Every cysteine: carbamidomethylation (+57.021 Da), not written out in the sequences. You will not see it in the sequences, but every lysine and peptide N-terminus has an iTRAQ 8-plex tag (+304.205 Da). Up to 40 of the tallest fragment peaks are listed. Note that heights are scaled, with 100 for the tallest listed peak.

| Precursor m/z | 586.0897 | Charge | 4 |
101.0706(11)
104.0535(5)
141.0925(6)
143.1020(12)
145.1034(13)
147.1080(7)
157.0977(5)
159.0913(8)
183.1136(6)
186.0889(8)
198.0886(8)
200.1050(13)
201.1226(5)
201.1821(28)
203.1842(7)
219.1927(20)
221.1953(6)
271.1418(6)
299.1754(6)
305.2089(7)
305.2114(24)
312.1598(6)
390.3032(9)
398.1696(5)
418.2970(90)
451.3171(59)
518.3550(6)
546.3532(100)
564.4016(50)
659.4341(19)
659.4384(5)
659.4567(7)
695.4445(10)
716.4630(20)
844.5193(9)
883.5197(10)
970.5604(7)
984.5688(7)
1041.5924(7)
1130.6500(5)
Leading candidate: IQLGQGSAAQVTSTMLK, probability 99%
Modifications: only the fixed ones
Elemental formula: C87[13C]14H177N27[15N]2O31S
Bonds covered: 11 of 16
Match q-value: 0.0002
Measured neutral mass: 2340.330 Da
Ion assignments: y1 451.3171 | y2 564.4016 | y3 695.4445 | y5 883.5197 | y6 984.5688 | b1 418.2970 | b2 546.3532 | b3 659.4384 | b4 716.4630 | b5 844.5193 | b9 1130.6500 | b7-H2O 970.5604 | b8-H2O 1041.5924 | a1 390.3032 | a2 518.3550 | VT-H2O internal 183.1136 | GQ internal 186.0889 | VT internal 201.1226 | AAQ internal 271.1418 | Imm-Q 101.0706 | Imm-M 104.0535 | whole tag 305.2114

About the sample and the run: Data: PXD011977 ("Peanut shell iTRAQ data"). Sample: Arachis hypogaea. The sample: run type: fraction series; material: shell; extract: high-pH reversed-phase peptide fraction; itraq channels: mixed treatment conditions. Proteolysis was carried out with trypsin. The mass spectrometer used for acquisition was TripleTOF 5600.